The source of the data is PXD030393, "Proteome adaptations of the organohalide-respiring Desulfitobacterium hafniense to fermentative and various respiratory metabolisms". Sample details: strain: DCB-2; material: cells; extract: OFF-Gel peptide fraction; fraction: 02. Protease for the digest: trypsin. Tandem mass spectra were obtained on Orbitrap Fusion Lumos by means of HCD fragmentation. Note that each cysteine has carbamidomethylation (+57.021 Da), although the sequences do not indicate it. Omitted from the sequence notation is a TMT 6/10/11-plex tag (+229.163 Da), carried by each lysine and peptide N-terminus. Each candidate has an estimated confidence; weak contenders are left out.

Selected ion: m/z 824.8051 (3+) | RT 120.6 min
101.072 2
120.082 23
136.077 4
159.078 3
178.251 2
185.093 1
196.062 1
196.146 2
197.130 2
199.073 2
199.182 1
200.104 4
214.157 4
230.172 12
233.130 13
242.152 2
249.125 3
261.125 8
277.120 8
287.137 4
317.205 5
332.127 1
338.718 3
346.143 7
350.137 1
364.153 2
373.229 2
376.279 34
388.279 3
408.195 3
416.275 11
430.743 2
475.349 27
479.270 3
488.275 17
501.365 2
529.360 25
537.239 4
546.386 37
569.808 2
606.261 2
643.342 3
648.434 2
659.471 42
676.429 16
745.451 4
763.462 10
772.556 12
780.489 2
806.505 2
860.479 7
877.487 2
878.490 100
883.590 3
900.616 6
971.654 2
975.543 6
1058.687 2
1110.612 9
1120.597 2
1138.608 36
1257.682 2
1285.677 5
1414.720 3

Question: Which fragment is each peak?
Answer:
  101.072 Q immonium
  120.082 F immonium
  136.077 Y immonium
  159.078 internal-SA
  200.104 internal-AQ
  214.157 internal-QI-CO
  230.172 intact tag
  233.130 internal-PY-CO
  242.152 internal-QI
  249.125 internal-FE-CO
  261.125 internal-PY
  277.120 internal-FE
  287.137 internal-SAQ
  317.205 b1
  332.127 internal-FSD-H2O
  346.143 internal-FES-H2O
  350.137 internal-FSD
  364.153 internal-FES
  376.279 y1
  388.279 a2
  408.195 internal-PYF
  416.275 b2
  475.349 y2
  501.365 a3
  529.360 b3
  537.239 internal-PYFE
  546.386 y3
  648.434 a4
  659.471 y4
  676.429 b4
  745.451 b5-H2O
  763.462 b5
  772.556 y5
  860.479 b6-H2O
  878.490 b6
  883.590 y6-NH3
  900.616 y6
  971.654 y7
  975.543 b7
  1058.687 y8
  1110.612 a8
  1120.597 b8-H2O
  1138.608 b8
  1257.682 a9
  1285.677 b9
  1414.720 b10

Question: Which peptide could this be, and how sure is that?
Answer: {"SVLFSDPYFESAQIIAVK": "confident"}

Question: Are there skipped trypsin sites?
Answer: None were missed.